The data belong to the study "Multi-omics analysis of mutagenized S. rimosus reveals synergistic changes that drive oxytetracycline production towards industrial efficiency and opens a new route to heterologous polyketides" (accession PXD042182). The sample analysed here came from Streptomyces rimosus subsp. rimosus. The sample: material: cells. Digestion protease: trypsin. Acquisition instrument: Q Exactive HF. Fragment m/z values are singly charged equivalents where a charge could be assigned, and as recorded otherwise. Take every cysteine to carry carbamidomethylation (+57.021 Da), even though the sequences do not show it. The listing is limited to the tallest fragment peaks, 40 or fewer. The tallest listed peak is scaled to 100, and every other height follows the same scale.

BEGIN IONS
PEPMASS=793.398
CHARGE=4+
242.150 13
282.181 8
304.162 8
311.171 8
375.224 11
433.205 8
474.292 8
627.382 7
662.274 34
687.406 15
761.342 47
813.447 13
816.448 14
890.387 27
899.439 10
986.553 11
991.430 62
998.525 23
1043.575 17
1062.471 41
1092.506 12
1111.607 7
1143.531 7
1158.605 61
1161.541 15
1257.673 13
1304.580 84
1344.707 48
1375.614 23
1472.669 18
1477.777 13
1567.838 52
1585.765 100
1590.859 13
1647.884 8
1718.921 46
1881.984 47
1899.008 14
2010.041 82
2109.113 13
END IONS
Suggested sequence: KTNVIAGEAGGITQHIGAYQVATEVNDEER
P(correct): 99%
Mods: none; Bonds covered: 17 of 29; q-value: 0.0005; Taxon: Streptomyces rimosus; Measured neutral mass: 3169.563 Da
Peaks accounted for: 242.15 is internal IAG; 304.16 is y2+; 433.21 is y3+; 627.38 is b6+; 662.27 is y5+; 761.34 is y6+; 813.45 is b8+; 890.39 is y7+; 991.43 is y8+; 998.53 is b11+; 1062.47 is y9+; 1111.61 is b12+; 1143.53 is y10-H2O+; 1161.54 is y10+; 1477.78 is b15+; 1590.86 is b16+; 1647.88 is b17+; 1718.92 is b18+; 1881.98 is b19+; 2010.04 is b20+; 2109.11 is b21+